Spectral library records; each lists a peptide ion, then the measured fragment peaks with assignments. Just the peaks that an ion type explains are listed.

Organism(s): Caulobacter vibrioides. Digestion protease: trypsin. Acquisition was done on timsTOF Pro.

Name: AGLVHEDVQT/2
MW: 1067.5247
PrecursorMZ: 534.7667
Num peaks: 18
364.122 47 int HED-H2O
382.135 53 int HED
407.237 66 int GLVH
411.211 67 b8 2+
478.273 80 b5
481.202 120 int VHED
525.759 184 precursor-H2O 2+
607.321 132 b6
704.342 80 b7-H2O
710.314 100 y6-H2O
711.300 55 y6-NH3
722.342 958 b7
728.319 59 y6
793.418 746 a8
809.369 99 y7-H2O
821.411 999 b8
921.473 49 a9
949.479 189 b9
ID confidence: very high, 99%

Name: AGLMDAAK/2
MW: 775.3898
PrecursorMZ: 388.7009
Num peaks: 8
258.109 96 int DAA
289.187 128 y3
404.213 207 y4
488.218 106 b5
535.252 913 y5
648.334 694 y6
687.338 79 y7-H2O
705.362 999 y7
ID confidence: very high, 99%

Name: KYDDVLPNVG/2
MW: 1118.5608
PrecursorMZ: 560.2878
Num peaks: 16
311.169 93 int PNV
369.175 202 y4-NH3
386.201 154 y4
394.120 29 int YDD
499.286 26 y5
504.208 77 b4-H2O
522.223 127 b4
522.766 35 b9 2+
523.270 39 b9 2+ isotope
593.288 46 a5
621.287 252 b5
706.379 86 a6
716.360 105 b6-H2O
734.370 999 b6
928.428 40 b8-NH3
945.463 403 b8
ID confidence: very high, 99%